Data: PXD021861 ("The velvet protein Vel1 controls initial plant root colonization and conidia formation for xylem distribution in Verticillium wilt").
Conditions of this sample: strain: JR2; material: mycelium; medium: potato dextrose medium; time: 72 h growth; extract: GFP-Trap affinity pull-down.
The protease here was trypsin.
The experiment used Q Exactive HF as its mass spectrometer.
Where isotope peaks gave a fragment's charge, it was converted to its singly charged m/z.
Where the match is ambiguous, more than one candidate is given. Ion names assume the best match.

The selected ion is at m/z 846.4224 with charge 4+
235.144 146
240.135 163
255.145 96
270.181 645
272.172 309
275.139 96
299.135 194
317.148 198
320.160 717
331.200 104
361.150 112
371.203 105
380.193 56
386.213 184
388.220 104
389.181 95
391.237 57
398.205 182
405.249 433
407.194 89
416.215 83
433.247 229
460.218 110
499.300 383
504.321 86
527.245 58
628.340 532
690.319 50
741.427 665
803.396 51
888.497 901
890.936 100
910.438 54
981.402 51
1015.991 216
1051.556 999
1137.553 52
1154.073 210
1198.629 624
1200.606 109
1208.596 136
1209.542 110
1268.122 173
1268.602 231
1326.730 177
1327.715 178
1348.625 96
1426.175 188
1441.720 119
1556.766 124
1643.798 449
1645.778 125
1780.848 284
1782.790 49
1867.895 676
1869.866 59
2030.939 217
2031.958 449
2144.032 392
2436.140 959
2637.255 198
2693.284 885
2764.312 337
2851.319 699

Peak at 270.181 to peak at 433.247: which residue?
A gap of 163.066 fits tyrosine (Y), residue mass 163.063.

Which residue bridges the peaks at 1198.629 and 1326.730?
They sit 128.101 apart, and that matches lysine (K) (residue mass 128.095).

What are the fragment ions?
1051.556 (y8), 2436.140 (y19), 888.497 (y7), 2693.284 (y22), 320.160 (VGY internal), 2851.319 (y24), 1867.895 (y15), 741.427 (y6), 270.181 (b3), 1198.629 (y9), 628.340 (y5), 1643.798 (y13), 2031.958 (y16 iso1), 405.249 (a4), 2144.032 (y17), 499.300 (y4), 2764.312 (y23), 272.172 (y2), 1780.848 (y14), 433.247 (b4), 2030.939 (y16), 1015.991 (y16 2+), 1154.073 (y18 2+), 317.148 (SAGT internal), 1426.175 (y24 2+), 386.213 (y3), 1326.730 (y10), 1268.122 (y20 2+), 1556.766 (y12), 1441.720 (y11), 890.936 (y14 2+), 255.145 (y2-NH3), 407.194 (GYVS internal)

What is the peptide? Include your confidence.
1. LVGYVSAGTVEYLYSHSDDKFYFLELNPR | near certain

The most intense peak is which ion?
The ion at m/z 1051.556 is y8, corresponding to the last 8 residues (YFLELNPR), charge 1+.

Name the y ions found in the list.
y2, y3, y4, y5, y6, y7, y8, y9, y10, y11, y12, y13, y14, y15, y16, y17, y18, y19, y20, y22, y23 and y24.